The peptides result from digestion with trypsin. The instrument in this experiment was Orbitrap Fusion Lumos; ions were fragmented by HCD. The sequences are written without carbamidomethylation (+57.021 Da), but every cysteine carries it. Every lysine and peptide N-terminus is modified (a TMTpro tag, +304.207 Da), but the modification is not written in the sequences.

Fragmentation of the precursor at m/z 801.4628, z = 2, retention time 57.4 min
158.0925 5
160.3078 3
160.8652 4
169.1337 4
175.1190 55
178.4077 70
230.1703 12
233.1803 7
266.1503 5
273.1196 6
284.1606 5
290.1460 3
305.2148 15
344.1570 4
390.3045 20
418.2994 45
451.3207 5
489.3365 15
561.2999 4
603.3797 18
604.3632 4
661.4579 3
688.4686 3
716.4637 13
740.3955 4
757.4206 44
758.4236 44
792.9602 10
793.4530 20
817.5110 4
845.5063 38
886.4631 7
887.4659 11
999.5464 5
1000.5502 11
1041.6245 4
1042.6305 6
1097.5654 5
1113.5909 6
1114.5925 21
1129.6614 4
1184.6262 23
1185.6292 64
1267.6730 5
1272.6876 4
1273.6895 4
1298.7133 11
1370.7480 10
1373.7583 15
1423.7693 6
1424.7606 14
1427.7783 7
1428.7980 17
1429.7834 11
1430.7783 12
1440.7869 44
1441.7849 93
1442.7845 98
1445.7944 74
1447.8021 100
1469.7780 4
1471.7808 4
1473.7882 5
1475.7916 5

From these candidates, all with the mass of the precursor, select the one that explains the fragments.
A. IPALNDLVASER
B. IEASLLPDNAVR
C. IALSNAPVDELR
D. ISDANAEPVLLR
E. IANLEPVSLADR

E, that is, IANLEPVSLADR.

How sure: 0.99
Peaks accounted for:
175.1190 → y1
290.1460 → y2
561.2999 → y5
757.4206 → y7
886.4631 → y8
999.5464 → y9
1113.5909 → y10
1184.6262 → y11
418.2994 → b1
489.3365 → b2
603.3797 → b3
716.4637 → b4
845.5063 → b5
1041.6245 → b7
158.0925 → y1-17
273.1196 → y2-17
344.1570 → y3-17
740.3955 → y7-17
390.3045 → a1
688.4686 → a4
817.5110 → a5
266.1503 → int. PVS-18
284.1606 → int. PVS
305.2148 → cleaved tag